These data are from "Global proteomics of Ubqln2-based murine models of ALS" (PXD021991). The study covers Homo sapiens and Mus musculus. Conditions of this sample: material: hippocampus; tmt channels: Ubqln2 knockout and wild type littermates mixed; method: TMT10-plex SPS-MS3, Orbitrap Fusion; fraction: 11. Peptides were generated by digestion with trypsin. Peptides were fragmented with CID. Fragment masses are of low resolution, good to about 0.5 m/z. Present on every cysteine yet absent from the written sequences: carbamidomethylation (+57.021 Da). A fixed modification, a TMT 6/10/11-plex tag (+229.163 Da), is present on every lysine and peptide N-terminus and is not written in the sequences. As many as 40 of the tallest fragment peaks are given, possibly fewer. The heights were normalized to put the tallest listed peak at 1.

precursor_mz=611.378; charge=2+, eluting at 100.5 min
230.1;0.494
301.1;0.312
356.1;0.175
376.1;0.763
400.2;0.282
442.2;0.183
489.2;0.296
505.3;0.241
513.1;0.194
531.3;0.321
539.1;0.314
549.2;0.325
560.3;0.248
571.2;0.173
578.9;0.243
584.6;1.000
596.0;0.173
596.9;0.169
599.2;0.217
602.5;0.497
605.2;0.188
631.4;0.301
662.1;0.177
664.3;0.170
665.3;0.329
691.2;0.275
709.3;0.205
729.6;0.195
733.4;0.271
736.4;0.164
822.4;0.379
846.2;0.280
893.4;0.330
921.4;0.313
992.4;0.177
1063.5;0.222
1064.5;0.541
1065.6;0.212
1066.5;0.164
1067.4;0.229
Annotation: 301.1 is b1 | 376.1 is y1 | 400.2 is b2 | 489.2 is y2 | 513.1 is b3-H2O | 531.3 is b3 | 560.3 is y3 | 602.5 is parent-H2O++ | 662.1 is b4 | 691.2 is y4 | 733.4 is b5 | 822.4 is y5 | 846.2 is b6 | 921.4 is y6
Shortlist: {"AVMMAIK": "99%"}
Chemical formula: C49[13C]8H102N10[15N]2O12S2; Calculated mass: 1220.7391 Da; Share of listed intensity explained: 39%; Bond coverage: 6 of 6; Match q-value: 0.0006; Order not fixed by the main ion series: none